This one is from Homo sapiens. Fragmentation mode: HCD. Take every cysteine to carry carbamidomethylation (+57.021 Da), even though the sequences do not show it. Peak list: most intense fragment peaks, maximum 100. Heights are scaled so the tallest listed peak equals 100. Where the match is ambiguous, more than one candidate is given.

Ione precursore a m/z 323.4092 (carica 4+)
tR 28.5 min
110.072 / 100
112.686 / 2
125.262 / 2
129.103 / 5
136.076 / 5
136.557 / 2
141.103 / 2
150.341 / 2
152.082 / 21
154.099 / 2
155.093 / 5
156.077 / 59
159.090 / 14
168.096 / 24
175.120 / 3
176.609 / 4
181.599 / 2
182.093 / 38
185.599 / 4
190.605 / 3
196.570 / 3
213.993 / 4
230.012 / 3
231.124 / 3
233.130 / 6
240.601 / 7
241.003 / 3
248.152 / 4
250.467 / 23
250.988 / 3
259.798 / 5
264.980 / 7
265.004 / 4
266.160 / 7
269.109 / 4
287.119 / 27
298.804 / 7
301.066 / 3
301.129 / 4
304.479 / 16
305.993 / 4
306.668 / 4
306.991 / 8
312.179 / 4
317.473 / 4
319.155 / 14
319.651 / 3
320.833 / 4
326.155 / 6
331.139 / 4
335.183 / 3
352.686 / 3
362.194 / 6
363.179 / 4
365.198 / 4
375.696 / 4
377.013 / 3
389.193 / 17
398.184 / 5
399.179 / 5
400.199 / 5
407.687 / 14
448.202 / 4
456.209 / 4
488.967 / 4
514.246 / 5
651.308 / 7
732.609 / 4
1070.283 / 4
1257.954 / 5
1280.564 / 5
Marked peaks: {"imm H": 110.072, "imm Y": 136.076, "y1": 156.077, "b3-H2O 2+": 181.599, "b3-NH3 2+": 182.093, "b3 2+": 190.605, "b2-H2O": 248.152, "b6 3+": 259.798, "b2": 266.160, "y2-H2O": 269.109, "y2": 287.119, "int. YH": 301.129, "y7 3+": 304.479, "precursor-NH3 4+": 319.155, "y5 2+": 326.155, "b3-H2O": 362.194, "b3-NH3": 363.179, "b6 2+": 389.193, "int. PYH": 398.184, "y6-NH3 2+": 399.179, "y3": 400.199, "y6 2+": 407.687, "y7 2+": 456.209, "y4": 514.246, "y5": 651.308}
Interpretation: HKNPYHNLMH
Confidence: 99%
Modifications: none | Elemental formula: C57H83N19O14S | Monoisotopic mass: 1289.6088 Da | Mass error: -0.8 ppm | Explained intensity: 60% | Protein's organism: Homo sapiens | Precursor neutral mass: 1289.608 Da